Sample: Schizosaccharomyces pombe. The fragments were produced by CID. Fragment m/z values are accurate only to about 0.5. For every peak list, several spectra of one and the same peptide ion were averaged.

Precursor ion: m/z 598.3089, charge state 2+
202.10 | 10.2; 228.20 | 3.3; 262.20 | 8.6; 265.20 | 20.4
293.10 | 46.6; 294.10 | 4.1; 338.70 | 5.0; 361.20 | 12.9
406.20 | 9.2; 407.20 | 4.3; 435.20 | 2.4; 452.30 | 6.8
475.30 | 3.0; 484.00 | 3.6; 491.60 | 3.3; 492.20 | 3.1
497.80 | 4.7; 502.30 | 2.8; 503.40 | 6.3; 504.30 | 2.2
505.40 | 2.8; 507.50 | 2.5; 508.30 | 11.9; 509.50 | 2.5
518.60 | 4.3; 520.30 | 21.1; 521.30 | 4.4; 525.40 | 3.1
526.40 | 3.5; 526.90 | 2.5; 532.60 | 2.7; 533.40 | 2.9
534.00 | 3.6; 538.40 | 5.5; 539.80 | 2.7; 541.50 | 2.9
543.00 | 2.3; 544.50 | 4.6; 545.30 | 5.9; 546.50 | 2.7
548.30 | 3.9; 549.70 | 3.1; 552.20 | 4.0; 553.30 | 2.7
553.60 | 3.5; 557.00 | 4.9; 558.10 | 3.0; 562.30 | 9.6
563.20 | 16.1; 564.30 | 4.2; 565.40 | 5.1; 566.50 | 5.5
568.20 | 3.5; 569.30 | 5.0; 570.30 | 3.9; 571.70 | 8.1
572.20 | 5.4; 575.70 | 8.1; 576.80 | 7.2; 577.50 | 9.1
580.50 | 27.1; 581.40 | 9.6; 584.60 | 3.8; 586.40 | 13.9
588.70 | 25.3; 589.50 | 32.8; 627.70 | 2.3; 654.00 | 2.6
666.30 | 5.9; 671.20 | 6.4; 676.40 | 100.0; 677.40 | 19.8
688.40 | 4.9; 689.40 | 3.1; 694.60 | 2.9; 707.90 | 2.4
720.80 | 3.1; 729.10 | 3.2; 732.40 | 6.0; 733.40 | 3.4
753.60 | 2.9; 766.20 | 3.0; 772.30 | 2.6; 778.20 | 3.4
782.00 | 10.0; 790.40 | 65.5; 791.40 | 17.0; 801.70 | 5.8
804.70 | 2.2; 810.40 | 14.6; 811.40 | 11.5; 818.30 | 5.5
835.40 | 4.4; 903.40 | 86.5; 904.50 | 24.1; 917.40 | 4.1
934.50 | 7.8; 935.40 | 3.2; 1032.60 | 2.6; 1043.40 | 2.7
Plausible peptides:
  YEINPAFVSR [0.99]
Formula: C55H82N14O16
Species: Schizosaccharomyces pombe
Order not fixed by the main ion series: P5-A6, S9-R10
Fragment ions: 262.20: y2, 265.20: a2, 293.10: b2, 361.20: y3, 406.20: b3, 492.20: a4, 502.30: b4-H2O, 508.30: y4, 520.30: b4, 521.30: b4+i, 562.30: y5-NH3, 589.50: precursor-H2O^2, 676.40: y6, 677.40: y6+i, 688.40: b6, 790.40: y7, 791.40: y7+i, 835.40: b7, 903.40: y8, 904.50: y8+i, 917.40: b8-NH3, 934.50: b8, 935.40: b8+i, 1032.60: y9